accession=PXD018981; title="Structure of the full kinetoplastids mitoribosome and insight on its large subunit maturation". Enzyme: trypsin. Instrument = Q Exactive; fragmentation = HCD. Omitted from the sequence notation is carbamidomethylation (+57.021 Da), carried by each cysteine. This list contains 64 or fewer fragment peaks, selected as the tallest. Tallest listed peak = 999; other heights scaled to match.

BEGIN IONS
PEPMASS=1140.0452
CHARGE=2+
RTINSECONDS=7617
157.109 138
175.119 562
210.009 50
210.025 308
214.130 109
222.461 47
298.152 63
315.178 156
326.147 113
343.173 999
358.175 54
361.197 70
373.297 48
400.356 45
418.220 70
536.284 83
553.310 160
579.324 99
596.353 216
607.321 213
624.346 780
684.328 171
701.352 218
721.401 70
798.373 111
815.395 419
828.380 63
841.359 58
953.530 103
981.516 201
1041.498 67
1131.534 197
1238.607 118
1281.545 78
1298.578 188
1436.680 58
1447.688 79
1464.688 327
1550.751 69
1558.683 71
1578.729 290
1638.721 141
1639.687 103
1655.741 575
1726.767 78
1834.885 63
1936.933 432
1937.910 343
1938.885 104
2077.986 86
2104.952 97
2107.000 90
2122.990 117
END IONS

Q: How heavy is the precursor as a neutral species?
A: The m/z less the proton mass (1.00728), all multiplied by 2, is 2278.076 Da.

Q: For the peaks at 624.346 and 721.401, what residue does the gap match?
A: They sit 97.055 apart, and that matches proline (P) (residue mass 97.053).

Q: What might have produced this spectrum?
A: RGEPLAPPYPCPENPWGWR (confidence 0.99)

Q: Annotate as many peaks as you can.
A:
y1+	175.119
y2+	361.197
y3+	418.220
y5+	701.352
y6+	815.395
y8+	1041.498
y10+	1298.578
y12+	1558.683
y13+	1655.741
y13++	828.380
y14+	1726.767
y16+	1936.933
y18+	2122.990
b2+	214.130
b3+	343.173
b5+	553.310
b6+	624.346
b7+	721.401
b9+	981.516
b11+	1238.607
b13+	1464.688
b14+	1578.729
b18+	2104.952
y1-H2O+	157.109
y5-NH3+	684.328
y6-NH3+	798.373
y10-NH3+	1281.545
y13-NH3+	1638.721
b3-NH3+	326.147
b5-NH3+	536.284
b6-NH3+	607.321
b13-NH3+	1447.688
a3+	315.178
a6+	596.353
a14+	1550.751
parent-NH3++	1131.534
internal-PPY	358.175

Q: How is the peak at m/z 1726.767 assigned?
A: m/z 1726.767 = y14+; the last 14 residues (APPYPCPENPWGWR), charge 1+.

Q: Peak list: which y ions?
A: y1, y2, y3, y5, y6, y8, y10, y12, y13, y14, y16 and y18.